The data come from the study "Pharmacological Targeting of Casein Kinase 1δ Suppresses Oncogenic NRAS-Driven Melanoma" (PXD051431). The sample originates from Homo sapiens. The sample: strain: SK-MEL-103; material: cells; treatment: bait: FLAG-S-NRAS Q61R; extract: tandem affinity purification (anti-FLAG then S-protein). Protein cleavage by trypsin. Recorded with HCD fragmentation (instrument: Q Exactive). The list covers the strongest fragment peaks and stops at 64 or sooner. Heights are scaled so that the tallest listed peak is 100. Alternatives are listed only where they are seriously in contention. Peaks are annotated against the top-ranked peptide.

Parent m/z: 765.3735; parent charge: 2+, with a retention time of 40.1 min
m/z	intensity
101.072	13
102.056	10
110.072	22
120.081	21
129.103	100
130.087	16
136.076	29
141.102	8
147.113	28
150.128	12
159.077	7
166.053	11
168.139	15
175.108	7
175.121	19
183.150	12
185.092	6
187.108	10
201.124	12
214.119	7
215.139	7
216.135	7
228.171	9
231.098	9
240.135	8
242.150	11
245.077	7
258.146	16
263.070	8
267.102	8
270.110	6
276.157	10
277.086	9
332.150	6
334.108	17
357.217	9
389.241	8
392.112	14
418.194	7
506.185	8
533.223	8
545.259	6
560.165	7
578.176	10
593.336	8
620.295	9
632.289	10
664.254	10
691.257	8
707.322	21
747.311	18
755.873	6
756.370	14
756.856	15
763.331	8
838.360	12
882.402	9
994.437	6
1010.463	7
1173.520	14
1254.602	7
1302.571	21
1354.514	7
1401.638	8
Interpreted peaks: 147.113 -> y_1 +K; 276.157 -> y_2 +E; 389.241 -> y_3 +L; 593.336 -> y_5 +GF; 882.402 -> y_7 +C(cam)E; 1010.463 -> y_8 +Q; 1173.520 -> y_9 +Y; 1302.571 -> y_10 +E; 1401.638 -> y_11 +V; 228.171 -> b_2 +KV; 357.217 -> b_3 +E; 994.437 -> b_8; 1254.602 -> b_10 +FL; 129.103 -> y_1-H2O; 130.087 -> y_1-NH3; 258.146 -> y_2-H2O; 756.370 -> precursor-H2O++; 756.856 -> precursor-NH3++; 101.072 -> imm(Q); 102.056 -> imm(E); 120.081 -> imm(F); 136.076 -> imm(Y)
Best hit: KVEYQC(cam)EGFLEK
Chance of being right: 0.99
Next best: none close
PTMs: carbamidomethylation on C6; Mass error: +6.1 ppm; Explained intensity: 47%; Cleavages seen: 10 of 11; Protein's organism: Homo sapiens; Precursor neutral mass: 1528.732 Da; Peptide ends: one end was not made by the enzyme; Order taken from the database: C6-E7